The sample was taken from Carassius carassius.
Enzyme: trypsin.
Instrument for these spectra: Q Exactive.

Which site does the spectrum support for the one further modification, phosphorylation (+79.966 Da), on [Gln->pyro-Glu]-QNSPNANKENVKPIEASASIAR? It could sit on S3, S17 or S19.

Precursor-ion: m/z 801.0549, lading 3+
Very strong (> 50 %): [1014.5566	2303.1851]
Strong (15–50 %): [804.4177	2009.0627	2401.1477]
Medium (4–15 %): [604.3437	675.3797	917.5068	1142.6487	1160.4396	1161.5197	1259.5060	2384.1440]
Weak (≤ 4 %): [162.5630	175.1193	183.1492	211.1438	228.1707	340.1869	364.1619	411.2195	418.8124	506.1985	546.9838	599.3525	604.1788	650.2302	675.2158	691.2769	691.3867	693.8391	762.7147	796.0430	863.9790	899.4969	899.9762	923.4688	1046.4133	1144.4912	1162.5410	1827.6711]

Site = S3; peptide = [Gln->pyro-Glu]-QNS[Phospho]PNANKENVKPIEASASIAR. There is a fit between y8 at 804.4177, y10 at 1014.5566 and y19 at 2009.0627 and S3, and none between y8 at 804.4177, y10 at 1014.5566 and y19 at 2009.0627 and S17. y8 at 804.4177, y10 at 1014.5566 and y19 at 2009.0627 will fit S3 but will not fit S19.

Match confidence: almost certain, 99%
Labelled peaks: y1 (175.1193), int. PI-CO (183.1492), int. PI (211.1438), int. VK (228.1707), int. PIE (340.1869), b5-H3PO4 (506.1985), b5 (604.1788), y6 (604.3437), b6 (675.2158), y7 (675.3797), b7-H3PO4 (691.2769), b13-H3PO4^2+ (693.8391), y8 (804.4177), y16^2+ (863.9790), y17^2+ (899.4969), y9 (917.5068), y10 (1014.5566), y11 (1142.6487), b10 (1160.4396), b11-H3PO4 (1161.5197), b11 (1259.5060), y19 (2009.0627), p (2401.1477)